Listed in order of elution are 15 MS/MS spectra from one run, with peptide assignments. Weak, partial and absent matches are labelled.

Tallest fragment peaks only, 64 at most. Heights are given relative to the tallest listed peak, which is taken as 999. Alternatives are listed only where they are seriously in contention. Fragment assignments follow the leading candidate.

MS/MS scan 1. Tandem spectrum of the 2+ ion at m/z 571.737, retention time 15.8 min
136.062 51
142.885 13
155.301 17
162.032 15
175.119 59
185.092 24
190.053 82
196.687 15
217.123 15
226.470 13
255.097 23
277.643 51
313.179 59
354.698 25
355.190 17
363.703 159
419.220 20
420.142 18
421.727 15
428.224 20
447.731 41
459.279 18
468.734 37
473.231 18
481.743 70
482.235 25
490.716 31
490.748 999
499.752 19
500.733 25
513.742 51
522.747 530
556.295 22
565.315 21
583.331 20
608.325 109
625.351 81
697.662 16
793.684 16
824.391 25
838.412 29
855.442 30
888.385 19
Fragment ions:
| m/z | ion |
|---|---|
| 175.119 | y1 |
| 459.279 | y3 |
| 190.053 | b1 |
| 420.142 | b3 |
| 625.351 | y5-H3PO4 |
| 313.179 | y5-H3PO4++ |
| 363.703 | y6-H3PO4++ |
| 855.442 | y7-H3PO4 |
| 428.224 | y7-H3PO4++ |
| 255.097 | b2-CH4SO |
| 522.747 | p-H3PO4++ |
Peptide: [+42.0106]-M[+15.9949]ETPS[+79.9663]QRR
Certainty: confident, 99%
Residues the ladder does not order: E2-T3, P4-S5, Q6-R7

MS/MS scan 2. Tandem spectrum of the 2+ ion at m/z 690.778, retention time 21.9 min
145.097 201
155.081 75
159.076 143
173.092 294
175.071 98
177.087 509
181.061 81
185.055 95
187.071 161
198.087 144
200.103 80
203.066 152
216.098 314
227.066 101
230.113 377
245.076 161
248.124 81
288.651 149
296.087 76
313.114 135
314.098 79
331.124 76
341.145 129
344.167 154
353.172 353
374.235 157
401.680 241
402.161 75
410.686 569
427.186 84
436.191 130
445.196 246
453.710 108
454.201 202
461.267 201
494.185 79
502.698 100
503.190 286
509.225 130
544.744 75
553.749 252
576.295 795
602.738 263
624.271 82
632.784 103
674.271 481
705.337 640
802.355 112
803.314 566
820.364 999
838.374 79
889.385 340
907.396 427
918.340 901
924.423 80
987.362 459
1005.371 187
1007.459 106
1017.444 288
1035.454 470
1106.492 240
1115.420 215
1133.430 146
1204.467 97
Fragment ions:
| m/z | ion |
|---|---|
| 177.087 | y2 |
| 248.124 | y3 |
| 674.271 | b3 |
| 803.314 | b4 |
| 918.340 | b5 |
| 1005.371 | b6 |
| 1133.430 | b7 |
| 1204.467 | b8 |
| 159.076 | y2-H2O |
| 230.113 | y3-H2O |
| 461.267 | b2-H3PO4 |
| 576.295 | b3-H3PO4 |
| 705.337 | b4-H3PO4 |
| 820.364 | b5-H3PO4 |
| 907.396 | b6-H3PO4 |
| 987.362 | b6-H2O |
| 1035.454 | b7-H3PO4 |
| 1115.420 | b7-H2O |
| 1106.492 | b8-H3PO4 |
| 145.097 | int AT-CO |
| 155.081 | int AT-H2O |
| 173.092 | int AT |
| 175.071 | int SD-CO |
| 185.055 | int SD-H2O |
| 198.087 | int SQ-H2O |
| 200.103 | int QA |
| 203.066 | int SD |
| 216.098 | int SQ |
| 227.066 | int DE-H2O |
| 245.076 | int DE |
| 313.114 | int DSQ-H2O |
| 331.124 | int DSQ |
| 402.161 | int DSQA |
Peptide: [+304.2071]-S[+79.9663]SDEDSQATG
Certainty: probable, 85%
Could also be: [+304.2071]-SS[+79.9663]DEDSQATG, unlikely, 15%
Same sequence; the site is what is uncertain.
Residues the ladder does not order: S1-D3, T9-G10

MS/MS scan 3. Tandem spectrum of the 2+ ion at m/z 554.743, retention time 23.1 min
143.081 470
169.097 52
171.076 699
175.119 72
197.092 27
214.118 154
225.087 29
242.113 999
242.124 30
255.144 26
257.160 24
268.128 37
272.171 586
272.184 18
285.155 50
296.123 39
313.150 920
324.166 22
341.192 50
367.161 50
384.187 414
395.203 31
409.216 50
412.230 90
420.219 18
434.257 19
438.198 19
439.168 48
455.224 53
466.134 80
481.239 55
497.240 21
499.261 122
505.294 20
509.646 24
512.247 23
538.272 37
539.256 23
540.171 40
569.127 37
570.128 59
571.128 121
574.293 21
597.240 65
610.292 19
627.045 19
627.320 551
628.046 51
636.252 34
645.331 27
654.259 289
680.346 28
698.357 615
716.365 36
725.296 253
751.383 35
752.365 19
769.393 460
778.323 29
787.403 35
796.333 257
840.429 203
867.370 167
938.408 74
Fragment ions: none made
Peptide: unknown

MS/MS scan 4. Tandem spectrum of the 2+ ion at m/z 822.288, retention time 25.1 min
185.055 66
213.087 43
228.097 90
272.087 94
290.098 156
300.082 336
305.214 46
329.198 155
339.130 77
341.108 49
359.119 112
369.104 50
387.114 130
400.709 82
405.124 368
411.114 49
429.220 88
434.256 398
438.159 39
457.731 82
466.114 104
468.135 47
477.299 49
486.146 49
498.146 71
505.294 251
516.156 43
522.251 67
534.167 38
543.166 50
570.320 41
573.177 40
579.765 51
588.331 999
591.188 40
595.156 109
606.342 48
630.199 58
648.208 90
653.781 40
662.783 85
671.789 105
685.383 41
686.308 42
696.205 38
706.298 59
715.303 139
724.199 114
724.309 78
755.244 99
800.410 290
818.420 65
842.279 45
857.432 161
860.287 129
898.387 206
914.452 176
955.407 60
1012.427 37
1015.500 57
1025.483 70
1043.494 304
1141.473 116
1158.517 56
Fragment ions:
| m/z | ion |
|---|---|
| 434.256 | b1 |
| 505.294 | b2 |
| 686.308 | b3 |
| 898.387 | b5 |
| 955.407 | b6 |
| 1012.427 | b7 |
| 1141.473 | b8 |
| 290.098 | y3-H3PO4 |
| 405.124 | y4-H3PO4 |
| 534.167 | y5-H3PO4 |
| 591.188 | y6-H3PO4 |
| 648.208 | y7-H3PO4 |
| 860.287 | y9-H3PO4 |
| 588.331 | b3-H3PO4 |
| 685.383 | b4-H3PO4 |
| 800.410 | b5-H3PO4 |
| 857.432 | b6-H3PO4 |
| 914.452 | b7-H3PO4 |
| 1043.494 | b8-H3PO4 |
| 1158.517 | b9-H3PO4 |
| 477.299 | a2 |
| 213.087 | int PD |
| 359.119 | int DGGE |
| 305.214 | tag ion |
Peptide: [+304.2071]-EAT[+79.9663]PDGGEDS[+79.9663]DS
Certainty: likely, 70%
Could also be: [+304.2071]-EAT[+79.9663]PDGGEDSDS[+79.9663], unlikely, 25%
Same sequence; the site is what is uncertain.

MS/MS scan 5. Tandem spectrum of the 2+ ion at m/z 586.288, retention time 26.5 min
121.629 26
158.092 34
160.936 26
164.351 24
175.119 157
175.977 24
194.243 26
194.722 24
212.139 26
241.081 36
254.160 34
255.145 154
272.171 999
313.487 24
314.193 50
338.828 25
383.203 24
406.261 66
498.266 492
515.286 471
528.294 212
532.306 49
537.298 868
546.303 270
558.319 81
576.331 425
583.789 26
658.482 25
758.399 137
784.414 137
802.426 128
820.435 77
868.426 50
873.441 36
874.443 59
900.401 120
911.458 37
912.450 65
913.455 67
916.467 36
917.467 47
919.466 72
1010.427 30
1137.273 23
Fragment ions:
| m/z | ion |
|---|---|
| 175.119 | y1 |
| 272.171 | y2 |
| 498.266 | y4 |
| 406.261 | b1 |
| 900.401 | b5 |
| 158.092 | y1-NH3 |
| 254.160 | y2-H2O |
| 255.145 | y2-NH3 |
| 383.203 | y3-H2O |
| 576.331 | b3-H3PO4 |
| 802.426 | b5-H3PO4 |
| 537.298 | p-H3PO4++ |
Peptide: [+304.2071]-TTS[+79.9663]PEPR
Certainty: likely, 65%
Could also be: [+304.2071]-TT[+79.9663]SPEPR, unlikely, 30%
Same sequence; the site is what is uncertain.

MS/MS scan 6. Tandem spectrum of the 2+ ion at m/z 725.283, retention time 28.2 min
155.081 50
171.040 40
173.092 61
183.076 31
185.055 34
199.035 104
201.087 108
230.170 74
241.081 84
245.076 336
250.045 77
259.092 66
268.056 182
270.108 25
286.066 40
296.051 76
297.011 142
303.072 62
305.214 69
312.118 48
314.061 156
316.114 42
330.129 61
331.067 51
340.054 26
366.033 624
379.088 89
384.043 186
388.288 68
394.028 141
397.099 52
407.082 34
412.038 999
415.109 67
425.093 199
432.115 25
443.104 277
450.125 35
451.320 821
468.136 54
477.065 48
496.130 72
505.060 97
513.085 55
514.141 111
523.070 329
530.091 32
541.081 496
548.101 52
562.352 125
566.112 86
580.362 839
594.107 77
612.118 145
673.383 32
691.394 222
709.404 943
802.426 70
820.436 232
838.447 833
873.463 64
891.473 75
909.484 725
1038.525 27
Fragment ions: none made
Peptide: no peptide assigned

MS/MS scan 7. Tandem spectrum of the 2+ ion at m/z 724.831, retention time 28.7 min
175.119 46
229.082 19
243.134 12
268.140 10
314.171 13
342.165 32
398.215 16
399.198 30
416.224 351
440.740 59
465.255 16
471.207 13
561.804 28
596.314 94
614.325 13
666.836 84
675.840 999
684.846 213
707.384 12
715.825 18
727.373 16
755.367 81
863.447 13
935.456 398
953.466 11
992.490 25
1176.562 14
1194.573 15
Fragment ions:
| m/z | ion |
|---|---|
| 175.119 | y1 |
| 416.224 | y4 |
| 229.082 | b2 |
| 342.165 | b3 |
| 471.207 | b4 |
| 755.367 | b6 |
| 398.215 | y4-H2O |
| 399.198 | y4-NH3 |
| 596.314 | y6-H3PO4 |
| 440.740 | y8-H3PO4++ |
| 561.804 | y10-H3PO4++ |
| 935.456 | b8-H3PO4 |
| 1176.562 | b11-H3PO4 |
| 314.171 | a3 |
| 727.373 | a6 |
| 675.840 | p-H3PO4++ |
| 715.825 | p-H2O++ |
| 243.134 | int EI |
Peptide: [+42.0106]-GEIEQRPT[+79.9663]PGSR
Certainty: confident, 98%
Residues the ladder does not order: G1-E2, Q5-R6, P7-T8, P9-S11

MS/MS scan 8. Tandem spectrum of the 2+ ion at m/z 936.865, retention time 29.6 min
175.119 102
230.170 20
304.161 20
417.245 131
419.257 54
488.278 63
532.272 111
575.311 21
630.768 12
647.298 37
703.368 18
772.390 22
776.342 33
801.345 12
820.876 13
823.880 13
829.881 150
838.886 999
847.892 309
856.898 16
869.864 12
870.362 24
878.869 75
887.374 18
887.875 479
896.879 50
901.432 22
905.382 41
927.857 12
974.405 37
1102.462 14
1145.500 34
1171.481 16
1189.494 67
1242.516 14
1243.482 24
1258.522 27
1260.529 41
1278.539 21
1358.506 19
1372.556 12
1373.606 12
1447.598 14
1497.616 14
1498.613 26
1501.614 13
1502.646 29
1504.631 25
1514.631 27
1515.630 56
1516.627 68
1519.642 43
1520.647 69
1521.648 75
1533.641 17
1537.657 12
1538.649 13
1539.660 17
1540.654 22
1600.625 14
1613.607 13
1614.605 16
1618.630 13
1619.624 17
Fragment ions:
| m/z | ion |
|---|---|
| 175.119 | y1 |
| 304.161 | y2 |
| 417.245 | y3 |
| 532.272 | y4 |
| 647.298 | y5 |
| 776.342 | y6 |
| 905.382 | y7 |
| 419.257 | b1 |
| 801.345 | b4 |
| 887.374 | y7-H2O |
| 974.405 | y8-H3PO4 |
| 1102.462 | y9-H3PO4 |
| 1189.494 | y10-H3PO4 |
| 488.278 | b2-H3PO4 |
| 575.311 | b3-H3PO4 |
| 703.368 | b4-H3PO4 |
| 870.362 | b5-H3PO4 |
| 1243.482 | b8-H3PO4 |
| 1358.506 | b9-H3PO4 |
| 1600.625 | b11-H3PO4 |
| 887.875 | p-H3PO4++ |
| 927.857 | p-H2O++ |
Peptide: [+304.2071]-NS[+79.9663]SQS[+79.9663]EEDDIER
Certainty: confident, 98%
Residues the ladder does not order: S2-Q4

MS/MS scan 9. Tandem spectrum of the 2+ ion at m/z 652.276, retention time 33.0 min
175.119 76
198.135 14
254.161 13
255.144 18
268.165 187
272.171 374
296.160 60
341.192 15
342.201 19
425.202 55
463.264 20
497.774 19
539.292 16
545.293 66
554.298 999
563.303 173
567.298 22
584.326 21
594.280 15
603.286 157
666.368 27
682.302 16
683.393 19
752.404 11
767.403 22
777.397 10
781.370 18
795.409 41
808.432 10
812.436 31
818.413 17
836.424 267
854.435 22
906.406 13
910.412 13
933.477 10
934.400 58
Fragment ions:
| m/z | ion |
|---|---|
| 175.119 | y1 |
| 272.171 | y2 |
| 682.302 | y5 |
| 781.370 | y6 |
| 910.412 | y7 |
| 254.161 | y2-H2O |
| 255.144 | y2-NH3 |
| 341.192 | y3-H3PO4 |
| 584.326 | y5-H3PO4 |
| 683.393 | y6-H3PO4 |
| 342.201 | y6-H3PO4++ |
| 812.436 | y7-H3PO4 |
| 463.264 | y8-H3PO4++ |
| 296.160 | b3-H3PO4 |
| 425.202 | b4-H3PO4 |
| 767.403 | b7-H3PO4 |
| 934.400 | b8-H3PO4 |
| 603.286 | p-H3PO4++ |
Peptide: [+42.0106]-AS[+79.9663]LEVSRS[+79.9663]PR
Certainty: confident, 99%
Residues the ladder does not order: A1-L3, S6-S8

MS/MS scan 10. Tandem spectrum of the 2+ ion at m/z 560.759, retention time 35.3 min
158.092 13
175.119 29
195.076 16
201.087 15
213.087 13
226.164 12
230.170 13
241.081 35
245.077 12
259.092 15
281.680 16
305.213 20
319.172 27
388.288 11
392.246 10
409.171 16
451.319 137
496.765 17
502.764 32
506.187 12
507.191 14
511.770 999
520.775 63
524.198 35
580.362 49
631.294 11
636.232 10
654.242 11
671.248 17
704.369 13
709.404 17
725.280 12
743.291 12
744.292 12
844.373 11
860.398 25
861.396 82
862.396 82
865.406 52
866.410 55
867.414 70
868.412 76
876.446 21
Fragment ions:
| m/z | ion |
|---|---|
| 175.119 | y1 |
| 319.172 | y3 |
| 392.246 | b1 |
| 158.092 | y1-NH3 |
| 654.242 | y5-H2O |
| 631.294 | y6-H3PO4 |
| 704.369 | b4-H3PO4 |
| 511.770 | p-H3PO4++ |
| 305.213 | tag ion |
Peptide: [+304.2071]-SGWS[+79.9663]SGR
Certainty: probable, 85%
Residues the ladder does not order: G2-S4, S5-G6

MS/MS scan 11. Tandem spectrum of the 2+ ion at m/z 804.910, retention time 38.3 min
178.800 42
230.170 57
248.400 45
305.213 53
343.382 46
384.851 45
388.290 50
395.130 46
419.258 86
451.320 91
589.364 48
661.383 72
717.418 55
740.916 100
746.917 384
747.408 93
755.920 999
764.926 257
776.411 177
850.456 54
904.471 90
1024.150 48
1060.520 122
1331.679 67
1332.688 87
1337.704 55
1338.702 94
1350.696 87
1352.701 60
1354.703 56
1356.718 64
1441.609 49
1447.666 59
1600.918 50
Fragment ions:
| m/z | ion |
|---|---|
| 451.320 | y1 |
| 419.258 | b1 |
| 661.383 | b3 |
| 776.411 | b4 |
| 904.471 | b5 |
| 850.456 | y5-H3PO4 |
| 1060.520 | b7-H3PO4 |
| 755.920 | p-H3PO4++ |
| 305.213 | tag ion |
Peptide: [+304.2071]-NLEDQSS[+79.9663]K[+304.2071]
Certainty: likely, 70%
Could also be: [+304.2071]-NLEDQS[+79.9663]SK[+304.2071], unlikely, 30%
Same sequence; the site is what is uncertain.

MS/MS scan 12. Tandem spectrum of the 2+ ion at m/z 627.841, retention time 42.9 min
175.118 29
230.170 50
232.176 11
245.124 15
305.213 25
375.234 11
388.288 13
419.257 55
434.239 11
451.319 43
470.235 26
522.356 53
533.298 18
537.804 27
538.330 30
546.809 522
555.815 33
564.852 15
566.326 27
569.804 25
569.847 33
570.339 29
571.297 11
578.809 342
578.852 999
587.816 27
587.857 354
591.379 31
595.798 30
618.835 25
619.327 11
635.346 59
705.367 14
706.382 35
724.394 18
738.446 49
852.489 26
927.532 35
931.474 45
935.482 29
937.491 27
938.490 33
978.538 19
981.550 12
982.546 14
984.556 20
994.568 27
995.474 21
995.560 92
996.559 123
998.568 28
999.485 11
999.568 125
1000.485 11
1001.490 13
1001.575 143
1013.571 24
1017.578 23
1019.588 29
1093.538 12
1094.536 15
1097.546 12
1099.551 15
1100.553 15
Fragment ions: none made
Peptide: unassigned

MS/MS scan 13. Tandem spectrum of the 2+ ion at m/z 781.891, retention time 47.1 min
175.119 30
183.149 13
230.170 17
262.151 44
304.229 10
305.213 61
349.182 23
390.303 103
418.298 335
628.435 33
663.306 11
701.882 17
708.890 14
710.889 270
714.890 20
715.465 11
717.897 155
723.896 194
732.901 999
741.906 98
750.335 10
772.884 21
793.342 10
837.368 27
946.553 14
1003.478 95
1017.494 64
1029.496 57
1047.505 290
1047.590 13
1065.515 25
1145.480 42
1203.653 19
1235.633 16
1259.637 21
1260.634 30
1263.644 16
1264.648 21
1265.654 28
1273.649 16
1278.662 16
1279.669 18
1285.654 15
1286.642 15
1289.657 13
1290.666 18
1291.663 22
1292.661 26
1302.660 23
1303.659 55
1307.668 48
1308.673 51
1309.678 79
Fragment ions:
| m/z | ion |
|---|---|
| 175.119 | y1 |
| 262.151 | y2 |
| 349.182 | y3 |
| 1145.480 | y11 |
| 418.298 | b1 |
| 628.435 | b3 |
| 715.465 | b4 |
| 946.553 | b7 |
| 1047.590 | b8 |
| 663.306 | y7-H3PO4 |
| 750.335 | y8-H3PO4 |
| 837.368 | y9-H3PO4 |
| 1047.505 | y11-H3PO4 |
| 1203.653 | b10-H3PO4 |
| 390.303 | a1 |
| 732.901 | p-H3PO4++ |
| 772.884 | p-H2O++ |
| 305.213 | tag ion |
Peptide: [+304.2071]-LPISSGSTS[+79.9663]SSR
Certainty: likely, 80%
Could also be: [+304.2071]-LPISSGSTSS[+79.9663]SR, unlikely, 10%; [+304.2071]-LPISSGST[+79.9663]SSSR, unlikely, 10%
Same sequence; the site is what is uncertain.

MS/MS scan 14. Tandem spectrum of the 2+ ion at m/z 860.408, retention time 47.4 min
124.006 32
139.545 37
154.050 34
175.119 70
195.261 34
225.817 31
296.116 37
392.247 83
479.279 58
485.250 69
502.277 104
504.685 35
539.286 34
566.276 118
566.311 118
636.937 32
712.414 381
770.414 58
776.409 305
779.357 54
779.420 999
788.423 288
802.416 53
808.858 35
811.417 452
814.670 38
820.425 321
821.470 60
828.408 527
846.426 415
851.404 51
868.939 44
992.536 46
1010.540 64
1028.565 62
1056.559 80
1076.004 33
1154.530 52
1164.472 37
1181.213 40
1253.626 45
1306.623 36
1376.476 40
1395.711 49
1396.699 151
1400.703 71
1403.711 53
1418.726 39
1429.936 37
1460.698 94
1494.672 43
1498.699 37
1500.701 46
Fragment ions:
| m/z | ion |
|---|---|
| 175.119 | y1 |
| 566.276 | y4 |
| 776.409 | y6 |
| 392.247 | b1 |
| 479.279 | b2 |
| 566.311 | b3 |
| 502.277 | y4-CH4SO |
| 712.414 | y6-CH4SO |
| 846.426 | b6-H3PO4 |
| 1056.559 | b8-H3PO4 |
| 811.417 | p-H3PO4++ |
| 828.408 | p-CH4SO++ |
| 851.404 | p-H2O++ |
Peptide: [+304.2071]-SSSPNS[+79.9663]PLPM[+15.9949]FR
Certainty: confident, 98%
Residues the ladder does not order: P4-S6, P7-L8, P9-F11

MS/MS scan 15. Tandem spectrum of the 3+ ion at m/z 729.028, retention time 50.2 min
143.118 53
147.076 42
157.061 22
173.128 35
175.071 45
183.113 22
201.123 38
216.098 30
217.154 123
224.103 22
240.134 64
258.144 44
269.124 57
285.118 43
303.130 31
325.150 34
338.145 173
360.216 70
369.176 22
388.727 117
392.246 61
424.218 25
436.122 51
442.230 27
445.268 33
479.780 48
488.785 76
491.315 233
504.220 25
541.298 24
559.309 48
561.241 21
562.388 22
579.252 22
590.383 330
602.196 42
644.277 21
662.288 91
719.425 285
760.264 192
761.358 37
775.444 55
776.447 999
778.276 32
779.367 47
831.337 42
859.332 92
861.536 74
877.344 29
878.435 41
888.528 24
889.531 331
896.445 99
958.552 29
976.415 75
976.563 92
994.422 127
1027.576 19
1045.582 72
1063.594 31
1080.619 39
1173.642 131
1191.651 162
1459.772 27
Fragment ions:
| m/z | ion |
|---|---|
| 217.154 | y2 |
| 559.309 | y6 |
| 994.422 | y10 |
| 392.246 | b1 |
| 491.315 | b2 |
| 590.383 | b3 |
| 719.425 | b4 |
| 776.447 | b5 |
| 889.531 | b6 |
| 976.563 | b7 |
| 1063.594 | b8 |
| 1191.651 | b9 |
| 1459.772 | b12 |
| 541.298 | y6-H2O |
| 896.445 | y10-H3PO4 |
| 976.415 | y10-H2O |
| 958.552 | b7-H2O |
| 1045.582 | b8-H2O |
| 1173.642 | b9-H2O |
| 562.388 | a3 |
| 861.536 | a6 |
| 147.076 | int SS-CO |
| 157.061 | int SS-H2O |
| 173.128 | int IS-CO |
| 175.071 | int SS |
| 183.113 | int IS-H2O |
| 201.123 | int IS |
| 216.098 | int SQ |
| 240.134 | int GIS-H2O |
| 258.144 | int GIS |
| 269.124 | int PGN |
| 285.118 | int SSQ-H2O |
| 303.130 | int SSQ |
| 436.122 | int PGNS[+79.9663] |
| 442.230 | int PSGTV |
Peptide: [+304.2071]-SVVEGISSQPGNS[+79.9663]PSGTVV
Certainty: confident, 98%
Residues the ladder does not order: P10-N12, P14-T17

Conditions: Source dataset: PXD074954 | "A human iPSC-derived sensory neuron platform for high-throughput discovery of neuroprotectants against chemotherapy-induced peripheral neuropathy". The sample under study is from Homo sapiens. SDS lysis, reduction/alkylation, methanol/chloroform precipitation, Lys-C/trypsin digestion, Fe-NTA phosphopeptide enrichment, TMTpro 18plex labelling, high-pH reversed-phase fractionation into 24 fractions, LC-MS/MS on Orbitrap Ascend. Sample conditions: run type: fraction series; extract: Fe-NTA phosphopeptide enrichment; fraction: 15. Digestion of the proteins employed trypsin. How were the spectra acquired? On Orbitrap Ascend, using HCD.